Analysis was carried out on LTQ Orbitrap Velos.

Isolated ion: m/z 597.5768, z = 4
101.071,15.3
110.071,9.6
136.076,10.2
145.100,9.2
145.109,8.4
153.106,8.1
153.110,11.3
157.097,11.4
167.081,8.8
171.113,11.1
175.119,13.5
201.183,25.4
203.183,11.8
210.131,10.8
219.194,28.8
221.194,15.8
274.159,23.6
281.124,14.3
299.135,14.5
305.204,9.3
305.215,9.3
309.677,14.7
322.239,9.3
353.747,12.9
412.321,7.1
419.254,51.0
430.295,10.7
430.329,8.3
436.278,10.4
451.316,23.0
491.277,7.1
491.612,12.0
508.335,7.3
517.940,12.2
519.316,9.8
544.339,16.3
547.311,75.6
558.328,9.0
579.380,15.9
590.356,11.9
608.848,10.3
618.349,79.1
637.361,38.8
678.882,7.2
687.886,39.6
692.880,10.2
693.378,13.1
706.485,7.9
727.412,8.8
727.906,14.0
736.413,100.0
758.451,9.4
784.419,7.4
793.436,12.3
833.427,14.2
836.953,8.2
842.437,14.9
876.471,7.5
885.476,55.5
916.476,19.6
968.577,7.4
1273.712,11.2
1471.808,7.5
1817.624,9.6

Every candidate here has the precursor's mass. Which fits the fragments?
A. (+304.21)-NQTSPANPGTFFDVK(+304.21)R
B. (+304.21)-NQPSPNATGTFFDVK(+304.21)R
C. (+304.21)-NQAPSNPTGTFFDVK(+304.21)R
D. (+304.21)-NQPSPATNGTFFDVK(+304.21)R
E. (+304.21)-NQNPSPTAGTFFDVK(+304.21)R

Candidate C, (+304.21)-NQAPSNPTGTFFDVK(+304.21)R. How many b and y ions does each candidate match? 10 for A, 11 for B, 19 for C, 10 for D and 10 for E.

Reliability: 0.99
Peak annotations: Imm-Q = 101.07; y1 = 175.12; int PSN-H2O = 281.12; int PSN = 299.14; intact tag = 305.22; y3++ = 353.75; b1 = 419.25; y10+++ = 491.28; y10+++ isotope = 491.61; a2 = 519.32; b2 = 547.31; y6++ = 558.33; a3 = 590.36; y7++ = 608.85; b3 = 618.35; y8++ = 637.36; y9-H2O++ = 678.88; y9++ = 687.89; y3 = 706.49; y10-H2O++ = 727.41; y10-NH3++ = 727.91; y10++ = 736.41; b5-H2O = 784.42; y11++ = 793.44; y12++ = 836.95; y13-H2O++ = 876.47; y13++ = 885.48; b6 = 916.48; y5 = 968.58; y8 = 1273.71; y10 = 1471.81